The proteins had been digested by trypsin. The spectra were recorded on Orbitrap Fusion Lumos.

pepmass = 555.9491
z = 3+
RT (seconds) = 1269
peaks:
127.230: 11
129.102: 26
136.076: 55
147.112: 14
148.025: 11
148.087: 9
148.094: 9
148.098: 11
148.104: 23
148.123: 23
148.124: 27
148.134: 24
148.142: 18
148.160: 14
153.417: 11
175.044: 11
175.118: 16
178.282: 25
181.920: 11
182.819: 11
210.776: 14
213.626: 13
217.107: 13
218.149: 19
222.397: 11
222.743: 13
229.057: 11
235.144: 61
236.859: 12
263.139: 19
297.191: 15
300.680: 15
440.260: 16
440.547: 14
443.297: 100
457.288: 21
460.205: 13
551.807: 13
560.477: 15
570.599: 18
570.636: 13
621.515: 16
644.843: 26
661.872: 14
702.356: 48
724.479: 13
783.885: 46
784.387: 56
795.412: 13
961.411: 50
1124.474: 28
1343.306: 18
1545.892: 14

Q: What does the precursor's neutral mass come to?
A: A neutral mass of 1664.825 Da follows from (m/z − 1.00728) × 3.

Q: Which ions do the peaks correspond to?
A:
- y4+, 443.297
- a2+, 235.144
- y14++ isotope, 784.387
- Imm-Y, 136.076
- y13++, 702.356
- y14++, 783.885
- y1-H2O+, 129.102
- y12++, 644.843
- b2+, 263.139
- y2+, 218.149
- internal PKA, 297.191
- y1+, 147.112
- internal KDTD, 460.205
- y10++, 551.807

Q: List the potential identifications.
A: VYDGESLKDTDPKAK [firm, 99%]